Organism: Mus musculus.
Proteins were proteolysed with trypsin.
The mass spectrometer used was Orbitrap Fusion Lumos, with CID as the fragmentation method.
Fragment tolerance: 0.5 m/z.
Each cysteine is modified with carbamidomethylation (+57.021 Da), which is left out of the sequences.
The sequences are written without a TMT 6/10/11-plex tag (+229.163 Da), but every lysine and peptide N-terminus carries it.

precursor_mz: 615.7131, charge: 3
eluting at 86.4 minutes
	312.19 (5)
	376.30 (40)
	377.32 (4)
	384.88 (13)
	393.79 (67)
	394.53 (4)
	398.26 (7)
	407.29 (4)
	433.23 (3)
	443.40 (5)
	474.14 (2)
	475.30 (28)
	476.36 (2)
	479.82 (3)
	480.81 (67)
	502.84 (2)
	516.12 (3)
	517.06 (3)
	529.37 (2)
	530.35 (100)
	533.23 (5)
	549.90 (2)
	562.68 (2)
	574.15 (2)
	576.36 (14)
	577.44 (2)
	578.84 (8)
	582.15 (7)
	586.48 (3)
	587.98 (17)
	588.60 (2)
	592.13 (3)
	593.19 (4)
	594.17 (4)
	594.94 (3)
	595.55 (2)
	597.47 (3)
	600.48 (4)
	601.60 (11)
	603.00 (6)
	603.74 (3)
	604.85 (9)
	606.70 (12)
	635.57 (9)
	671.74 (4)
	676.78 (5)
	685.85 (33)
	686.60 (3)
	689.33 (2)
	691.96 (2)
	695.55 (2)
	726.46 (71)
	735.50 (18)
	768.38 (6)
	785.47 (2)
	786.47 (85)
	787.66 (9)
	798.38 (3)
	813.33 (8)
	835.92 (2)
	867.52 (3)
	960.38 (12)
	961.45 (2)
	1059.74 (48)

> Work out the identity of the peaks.
376.30 → y1 +K
475.30 → y2 +V
576.36 → y3 +T
786.47 → y5 +PL
393.79 → y5 2+
443.40 → y6 2+ +V
398.26 → b2 +AP
407.29 → b6 2+
960.38 → b7 +F
480.81 → b7 2+
530.35 → b8 2+ +V
578.84 → b9 2+ +P
635.57 → b10 2+ +L
685.85 → b11 2+ +T
735.50 → b12 2+ +V
867.52 → y6-H2O
726.46 → b12-H2O 2+
377.32 → y1 iso1
476.36 → y2 iso1
577.44 → y3 iso1
787.66 → y5 iso1
961.45 → b7 iso1

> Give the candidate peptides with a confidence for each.
APNTSLFVPLTVK [very high, 99%]